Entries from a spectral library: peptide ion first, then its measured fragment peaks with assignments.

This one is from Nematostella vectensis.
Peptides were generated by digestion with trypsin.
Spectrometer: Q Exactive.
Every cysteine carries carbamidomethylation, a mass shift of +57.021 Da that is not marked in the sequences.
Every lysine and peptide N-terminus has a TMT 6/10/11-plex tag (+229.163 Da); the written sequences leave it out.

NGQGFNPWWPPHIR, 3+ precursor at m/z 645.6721
100.112 6
102.055 7
110.071 34 imm H
120.081 67 imm F
125.071 9
136.075 9
158.136 7
159.091 69 imm W
175.119 26 y1
176.159 12
177.102 6
223.155 5 int(HI-CO)
230.113 6
230.170 57 tag ion
235.118 10 int(PH)
248.180 10
251.150 6 int(HI)
262.118 8 int(FN)
276.191 10
284.139 27 int(PW)
288.202 5 y2
329.237 12
344.212 9 b1
376.275 28
386.260 5
401.233 6 b2
408.234 6 y3-NH3
423.811 9
425.261 8 y3
445.253 6 int(PPHI)
462.280 7
463.307 10
473.327 11
489.360 5
501.296 7 a3
505.289 6 y4-NH3
511.280 28 b3-H2O
522.313 26 y4
529.293 17 b3
559.331 7
569.286 9 b4-NH3
586.313 36 b4
601.354 5
602.339 14 y5-NH3
619.366 100 y5
625.831 7
628.418 5
705.387 12 a5
733.381 23 b5
745.904 8
805.445 38 y6
847.424 73 b6
944.476 12 b7
962.587 5
991.526 9 y7
1085.534 7
1088.570 8 y8
1090.560 6
1133.686 7
1278.650 10
1290.718 26
1290.819 38
1377.719 15
1778.032 7
Confidence: 0.99

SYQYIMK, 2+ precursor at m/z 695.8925
100.103 3
110.071 17
136.075 8 imm Y
158.135 7
176.159 20
188.159 14
219.146 4
229.166 2
230.169 100 tag ion
248.180 3
287.190 2
289.206 14 a1
292.128 7 int(YQ)
299.190 2
317.201 37 b1
350.186 5
358.264 3 y1-H2O
376.274 51 y1
379.159 2
412.274 2
452.269 13 a2
455.191 3 int(YQY)
462.252 3 b2-H2O
475.342 6
480.263 24 b2
497.290 5
507.314 47 y2
525.358 2
580.326 12 a3
588.426 5
596.394 3
608.322 48 b3
620.397 28 y3
626.331 3
646.436 5
646.937 22
655.943 5
667.432 4
668.714 2
703.451 5
731.428 2
738.467 2
743.389 16 a4
771.384 49 b4
783.460 27 y4
818.479 4
852.509 3
856.472 7 a5
884.467 33 b5
893.508 2
894.492 6 y5-NH3
911.518 14 y5
955.539 3
987.510 2 a6
1015.507 14 b6
1033.520 5
1074.583 14 y6
1076.519 2
1134.741 4
1161.614 14
1215.631 7
1232.649 26
1233.647 90
1372.764 10
Confidence: 0.99

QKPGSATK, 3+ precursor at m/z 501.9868
110.071 3
112.087 2
158.135 7
175.118 6
176.159 9
188.159 6
230.169 63 tag ion
247.195 2
248.180 8
255.144 7
273.211 4
312.165 4
330.232 5 a1
339.233 5
344.180 2
345.196 16
367.228 7
375.253 2
376.274 10 y1
452.317 5
459.311 6 y2-H2O
477.322 5 y2
500.318 2
505.226 3
530.361 2
548.358 3 y3
557.357 3
558.356 9
572.394 7
632.337 4
635.390 3 y4
659.326 18
672.911 2
673.411 41
675.333 3
687.489 18 a2
692.410 4 y5
709.453 3
715.446 10
715.484 19 b2
732.352 6
774.349 3
780.490 4
781.487 13
789.463 28 y6
845.389 6
845.484 7
846.386 12
928.596 2 a5
938.616 77
956.590 4 b5
987.590 4
989.592 4
1002.616 27
1027.626 3 b6
1128.676 2 b7
1146.724 12 y7
1187.691 6
1189.685 16
1274.781 9
1328.794 8
1346.812 100
1459.917 3
1485.932 3
Confidence: 0.99